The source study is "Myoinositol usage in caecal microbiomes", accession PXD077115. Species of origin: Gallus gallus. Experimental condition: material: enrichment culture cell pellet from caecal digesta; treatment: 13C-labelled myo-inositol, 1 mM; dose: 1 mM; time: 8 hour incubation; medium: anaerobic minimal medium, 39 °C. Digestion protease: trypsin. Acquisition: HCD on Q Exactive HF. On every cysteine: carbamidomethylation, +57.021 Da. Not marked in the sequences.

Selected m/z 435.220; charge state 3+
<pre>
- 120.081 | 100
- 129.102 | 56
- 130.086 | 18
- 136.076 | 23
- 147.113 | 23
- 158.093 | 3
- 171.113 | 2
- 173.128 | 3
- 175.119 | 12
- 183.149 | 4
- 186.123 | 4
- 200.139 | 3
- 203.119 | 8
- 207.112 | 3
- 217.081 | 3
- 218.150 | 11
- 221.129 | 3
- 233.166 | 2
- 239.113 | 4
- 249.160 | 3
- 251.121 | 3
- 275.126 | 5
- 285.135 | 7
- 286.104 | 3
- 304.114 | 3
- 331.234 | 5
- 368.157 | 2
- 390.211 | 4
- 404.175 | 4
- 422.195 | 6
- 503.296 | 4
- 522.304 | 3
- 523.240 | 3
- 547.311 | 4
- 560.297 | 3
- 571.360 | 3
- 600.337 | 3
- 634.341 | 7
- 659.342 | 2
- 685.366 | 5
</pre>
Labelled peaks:
* 147.113 = y1 +K
* 218.150 = y2 +A
* 331.234 = y3 +I
* 547.311 = y5 +SE
* 634.341 = y6 +S
* 285.135 = b2 +FH
* 422.195 = b3 +H
* 523.240 = b4 +T
* 129.102 = y1-H2O
* 130.086 = y1-NH3
* 200.139 = y2-H2O
* 217.081 = internal-SE
* 239.113 = internal-HT
* 275.126 = internal-HH
* 286.104 = internal-SSE-H2O
* 304.114 = internal-SSE
* 120.081 = immonium F
Assignment: FHHTFSSEIAK
Certainty: firm, 99%
Competing matches: n/a
Formula: C60H86N16O17; Intensity explained: 71%; Cleavages seen: 8 of 10; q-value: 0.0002